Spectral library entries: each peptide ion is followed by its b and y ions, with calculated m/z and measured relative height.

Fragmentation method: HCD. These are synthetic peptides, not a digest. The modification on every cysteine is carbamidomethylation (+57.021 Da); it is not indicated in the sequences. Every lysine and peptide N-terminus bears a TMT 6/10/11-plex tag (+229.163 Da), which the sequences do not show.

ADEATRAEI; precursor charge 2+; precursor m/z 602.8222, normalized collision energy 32
132.102(6.0) [y1],
261.145(4.0) [y2],
301.207(18.0) [b1],
332.182(5.0) [y3],
416.234(82.0) [b2],
437.235(58.0) [b6++],
472.754(19.0) [b7++],
488.283(5.0) [y4],
537.275(100.0) [b8++],
545.277(38.0) [b3],
589.330(4.0) [y5],
616.314(37.0) [b4],
660.367(31.0) [y6],
717.362(13.0) [b5],
789.410(59.0) [y7],
904.437(15.0) [y8]

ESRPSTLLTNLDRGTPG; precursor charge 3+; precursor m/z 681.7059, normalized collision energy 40
173.092(100.0) [y2],
274.140(4.0) [y3],
301.677(23.0) [b3++],
350.203(2.0) [b4++],
359.213(18.0) [b1],
393.719(3.0) [b5++],
444.243(11.0) [b6++],
446.245(8.0) [b2],
487.262(40.0) [y5],
500.785(19.0) [b7++],
557.327(29.0) [b8++],
602.289(7.0) [y6],
607.851(20.0) [b9++],
629.344(4.0) [y12++],
664.872(48.0) [b10++],
699.399(3.0) [b4],
715.373(11.0) [y7],
721.414(9.0) [b11++],
778.928(43.0) [b12++],
799.436(3.0) [y15++],
829.416(23.0) [y8],
842.952(20.0) [y16++],
856.978(1.0) [b13++],
885.489(3.0) [b14++],
930.464(47.0) [y9],
984.539(6.0) [b16++],
1000.562(7.0) [b7],
1043.548(28.0) [y10],
1113.646(5.0) [b8],
1156.632(13.0) [y11],
1214.694(3.0) [b9],
1257.680(5.0) [y12],
1328.737(5.0) [b10],
1344.712(2.0) [y13],
1441.765(17.0) [y14]

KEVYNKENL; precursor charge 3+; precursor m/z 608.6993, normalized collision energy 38
132.102(3.0) [y1],
246.145(4.0) [y2],
294.218(14.0) [b1++],
358.739(100.0) [b2++],
408.273(58.0) [b3++],
489.805(28.0) [b4++],
546.826(20.0) [b5++],
587.428(6.0) [b1],
716.471(7.0) [b2],
725.455(7.0) [b6++],
732.445(16.0) [y4],
789.977(10.0) [b7++],
815.539(9.0) [b3],
846.488(21.0) [y5],
846.998(3.0) [b8++],
978.602(5.0) [b4],
1009.552(25.0) [y6],
1092.645(6.0) [b5],
1108.620(10.0) [y7],
1237.663(8.0) [y8]

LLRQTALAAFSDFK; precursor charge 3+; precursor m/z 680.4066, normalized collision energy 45
306.723(16.0) [b3++],
343.254(34.0) [b1],
370.753(5.0) [b4++],
376.276(60.0) [y1],
421.276(18.0) [b5++],
456.338(24.0) [b2],
456.795(41.0) [b6++],
513.337(57.0) [b7++],
523.344(100.0) [y2],
548.856(53.0) [b8++],
584.374(18.0) [b9++],
612.439(17.0) [b3],
638.371(24.0) [y3],
657.908(4.0) [b10++],
701.424(2.0) [b11++],
725.403(44.0) [y4],
740.498(2.0) [b4],
758.938(5.0) [b12++],
841.546(12.0) [b5],
872.472(17.0) [y5],
912.583(21.0) [b6],
943.509(12.0) [y6],
1014.546(8.0) [y7],
1025.667(14.0) [b7],
1096.704(15.0) [b8],
1127.630(2.0) [y8],
1167.741(8.0) [b9],
1198.667(2.0) [y9],
1299.715(2.0) [y10],
1401.842(1.0) [b11],
1427.773(1.0) [y11],
1516.869(9.0) [b12]

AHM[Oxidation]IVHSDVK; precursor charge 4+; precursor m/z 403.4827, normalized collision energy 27
219.637(35.0) [b2++],
238.176(5.0) [y2++],
293.154(22.0) [b3++],
301.207(12.0) [b1],
312.176(16.0) [b6+++],
341.187(12.0) [b7+++],
349.696(14.0) [b4++],
376.276(100.0) [y1],
379.529(52.0) [b8+++],
407.735(13.0) [y5++],
438.266(28.0) [b2],
457.269(10.0) [y6++],
467.760(11.0) [b6++],
475.344(51.0) [y2],
513.811(8.0) [y7++],
568.790(15.0) [b8++],
587.329(12.0) [y8++],
590.371(16.0) [y3],
677.403(14.0) [y4],
797.454(12.0) [b5]

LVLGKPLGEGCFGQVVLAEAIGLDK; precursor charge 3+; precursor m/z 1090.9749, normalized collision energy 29
343.254(13.0) [b1],
376.276(43.5) [y1],
442.323(15.2) [b2],
485.347(15.2) [b5++],
491.303(17.4) [y2],
555.407(10.9) [b3],
590.415(6.5) [b7++],
604.387(13.0) [y3],
612.428(4.3) [b4],
618.926(2.2) [b8++],
661.408(69.6) [y4],
683.447(17.4) [b9++],
711.958(2.2) [b10++],
774.492(32.6) [y5],
791.973(13.0) [b11++],
845.529(34.8) [y6],
865.507(15.2) [b12++],
894.018(13.0) [b13++],
958.047(73.9) [b14++],
969.686(21.7) [b5],
974.572(34.8) [y7],
1007.582(95.7) [b15++],
1045.609(52.2) [y8],
1057.116(100.0) [b16++],
1113.658(65.2) [b17++],
1149.176(34.8) [b18++],
1151.619(4.3) [y20++],
1158.693(47.8) [y9],
1179.823(4.3) [b7],
1213.698(37.0) [b19++],
1249.216(34.8) [b20++],
1257.762(34.8) [y10],
1305.758(19.6) [b21++],
1334.269(8.7) [b22++],
1356.830(13.0) [y11],
1358.759(8.7) [y22++],
1365.887(4.3) [b9],
1415.301(8.7) [y23++],
1448.325(8.7) [b24++],
1464.835(6.5) [y24++],
1484.889(2.2) [y12],
1541.910(6.5) [y13],
1688.978(2.2) [y14],
1906.031(2.2) [y16],
1915.088(2.2) [b14]

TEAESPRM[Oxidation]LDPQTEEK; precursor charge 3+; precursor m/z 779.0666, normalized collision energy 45
331.218(26.0) [b1],
376.276(57.0) [y1],
460.260(53.0) [b2],
480.764(2.0) [y6++],
500.767(29.0) [b7++],
505.318(41.0) [y2],
531.298(46.0) [b3],
538.277(1.0) [y7++],
634.361(29.0) [y3],
660.340(91.0) [b4],
688.340(3.0) [b10++],
735.409(38.0) [y4],
747.372(79.0) [b5],
844.425(7.0) [b6],
863.467(10.0) [y5],
960.520(100.0) [y6],
1000.526(3.0) [b7],
1075.547(4.0) [y7],
1188.631(2.0) [y8]

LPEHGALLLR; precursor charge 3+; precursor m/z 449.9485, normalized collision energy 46
175.119(33.8) [y1],
288.203(5.6) [y2],
343.254(100.0) [b1],
353.708(21.1) [b4++],
382.219(16.9) [b5++],
390.248(1.4) [y7++],
401.287(7.0) [y3],
417.737(2.8) [b6++],
440.307(12.7) [b2],
514.371(5.6) [y4],
569.350(49.3) [b3],
585.408(7.0) [y5],
642.430(22.5) [y6],
779.489(2.8) [y7]

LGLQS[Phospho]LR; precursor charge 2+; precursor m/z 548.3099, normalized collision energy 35
175.119(100.0) [y1],
288.203(91.0) [y2],
343.254(33.0) [b1],
400.276(17.0) [b2],
513.360(41.0) [b3],
641.418(20.0) [b4]